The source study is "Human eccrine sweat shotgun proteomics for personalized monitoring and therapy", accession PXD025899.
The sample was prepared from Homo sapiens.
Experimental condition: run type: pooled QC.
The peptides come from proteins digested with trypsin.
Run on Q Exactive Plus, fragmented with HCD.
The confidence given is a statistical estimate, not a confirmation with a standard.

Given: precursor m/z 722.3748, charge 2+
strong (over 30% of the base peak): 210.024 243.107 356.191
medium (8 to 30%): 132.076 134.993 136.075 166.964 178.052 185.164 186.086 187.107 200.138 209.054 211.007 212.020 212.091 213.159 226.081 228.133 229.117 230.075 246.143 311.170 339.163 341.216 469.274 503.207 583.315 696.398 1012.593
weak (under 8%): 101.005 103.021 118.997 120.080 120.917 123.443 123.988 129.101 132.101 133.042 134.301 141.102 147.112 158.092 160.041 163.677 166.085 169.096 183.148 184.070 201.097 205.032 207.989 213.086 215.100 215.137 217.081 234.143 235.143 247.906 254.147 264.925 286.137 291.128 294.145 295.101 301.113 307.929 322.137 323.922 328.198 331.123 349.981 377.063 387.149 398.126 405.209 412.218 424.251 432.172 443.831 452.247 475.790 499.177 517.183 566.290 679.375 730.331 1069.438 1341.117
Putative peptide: NQILNLTTDNANI
Confidence in the match: near certain, 99%
Modifications: none
Chemical formula: C60H102N18O23
Intensity explained: 38%
Bonds covered: 7 of 12
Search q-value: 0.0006
From protein: Keratin, type I cytoskeletal 10 (KRT10, P13645)
Peptide ends: one end was not made by the enzyme
Stretches of unproven order: N1-Q2, T7-A11
Labelled peaks: {"132.101": "y1", "226.081": "b2-17", "228.133": "y2-18", "229.117": "y2-17", "243.107": "b2", "246.143": "y2", "301.113": "int DNA", "328.198": "a3", "331.123": "int TDN", "339.163": "b3-17", "341.216": "int ILN", "356.191": "b3", "432.172": "int TTDN", "452.247": "b4-17", "469.274": "b4", "566.290": "b5-17", "583.315": "b5", "679.375": "b6-17", "696.398": "b6", "730.331": "y7-18"}